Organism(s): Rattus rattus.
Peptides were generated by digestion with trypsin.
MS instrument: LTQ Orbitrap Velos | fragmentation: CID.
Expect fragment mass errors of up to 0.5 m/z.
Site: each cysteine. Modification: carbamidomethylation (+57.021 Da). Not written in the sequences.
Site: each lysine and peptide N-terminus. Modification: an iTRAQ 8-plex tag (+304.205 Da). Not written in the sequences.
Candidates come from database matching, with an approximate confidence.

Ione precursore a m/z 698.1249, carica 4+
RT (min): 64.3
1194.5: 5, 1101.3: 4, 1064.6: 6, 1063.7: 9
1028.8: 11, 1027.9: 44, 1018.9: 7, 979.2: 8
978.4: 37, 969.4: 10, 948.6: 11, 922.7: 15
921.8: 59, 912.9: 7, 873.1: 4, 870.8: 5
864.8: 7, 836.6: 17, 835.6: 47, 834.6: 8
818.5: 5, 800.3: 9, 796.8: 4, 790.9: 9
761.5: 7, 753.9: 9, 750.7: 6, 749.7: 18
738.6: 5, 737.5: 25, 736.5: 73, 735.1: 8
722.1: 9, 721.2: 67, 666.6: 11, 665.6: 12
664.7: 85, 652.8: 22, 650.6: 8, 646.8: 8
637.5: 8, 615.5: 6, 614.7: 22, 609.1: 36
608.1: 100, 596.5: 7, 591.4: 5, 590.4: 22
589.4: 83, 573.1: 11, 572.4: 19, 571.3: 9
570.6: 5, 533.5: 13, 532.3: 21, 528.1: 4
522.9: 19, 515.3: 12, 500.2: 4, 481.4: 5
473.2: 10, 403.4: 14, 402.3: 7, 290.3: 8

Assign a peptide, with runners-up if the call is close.
GHM[Oxidation]LADVVAIIGTQDIVFGEIDR (prob. 99%)

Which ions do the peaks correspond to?
290.3 = y2; 403.4 = y3; 532.3 = y4; 589.4 = y5; 736.5 = y6; 835.6 = y7; 948.6 = y8; 1063.7 = y9; 596.5 = y10^2; 522.9 = b7^2; 608.1 = b9^2; 664.7 = b10^2; 721.2 = b11^2; 749.7 = b12^2; 800.3 = b13^2; 921.8 = b15^2; 978.4 = b16^2; 1027.9 = b17^2; 1101.3 = b18^2; 1194.5 = b20^2; 515.3 = y4-NH3; 571.3 = y5-H2O; 818.5 = y7-NH3; 481.4 = b2-H2O; 969.4 = b16-H2O^2; 572.4 = y5-NH3 or b8^2; 590.4 = y5 isotope; 737.5 = y6 isotope; 836.6 = y7 isotope; 1064.6 = y9 isotope